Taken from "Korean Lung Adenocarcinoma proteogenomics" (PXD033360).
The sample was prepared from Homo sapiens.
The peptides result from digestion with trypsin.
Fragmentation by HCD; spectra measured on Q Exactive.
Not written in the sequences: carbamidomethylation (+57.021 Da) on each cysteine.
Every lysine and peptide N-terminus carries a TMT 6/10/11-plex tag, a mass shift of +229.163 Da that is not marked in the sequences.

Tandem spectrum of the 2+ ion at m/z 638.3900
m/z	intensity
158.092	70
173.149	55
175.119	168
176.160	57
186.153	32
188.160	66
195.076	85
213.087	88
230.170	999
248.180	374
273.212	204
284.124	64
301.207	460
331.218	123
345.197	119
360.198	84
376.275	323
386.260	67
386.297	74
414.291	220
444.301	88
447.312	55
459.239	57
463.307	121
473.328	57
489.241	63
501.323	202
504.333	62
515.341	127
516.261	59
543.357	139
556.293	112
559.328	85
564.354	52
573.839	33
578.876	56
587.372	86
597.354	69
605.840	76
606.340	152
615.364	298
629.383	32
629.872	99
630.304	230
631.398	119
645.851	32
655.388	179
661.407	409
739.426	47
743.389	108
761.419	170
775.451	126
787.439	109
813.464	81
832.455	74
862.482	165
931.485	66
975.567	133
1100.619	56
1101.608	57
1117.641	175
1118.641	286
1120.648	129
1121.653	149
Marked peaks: y1 +K at 376.28; y2 +S at 463.31; y3 +T at 564.35; y4 +P at 661.41; y5 +N at 775.45; y6 +S at 862.48; y7 +L at 975.57; b1 +A at 301.21; b2 +L at 414.29; b3 +S at 501.32; b4 +N at 615.36; b6 +PT at 813.46; b4-H2O at 597.35; a1 at 273.21; a2 at 386.30; a3 at 473.33; a4 at 587.37; precursor-H2O++ at 629.38; precursor-NH3++ at 629.87; intact tag at 230.17
Best hit: ALSNPTSK [very strong]
Modifications: only the fixed ones; Theoretical neutral mass: 1274.7600 Da; Precursor error: +4.3 ppm; Matched intensity: 48%; Bonds covered: 7 of 7; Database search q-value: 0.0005; Measured neutral mass: 1274.765 Da; Residues the ladder does not order: none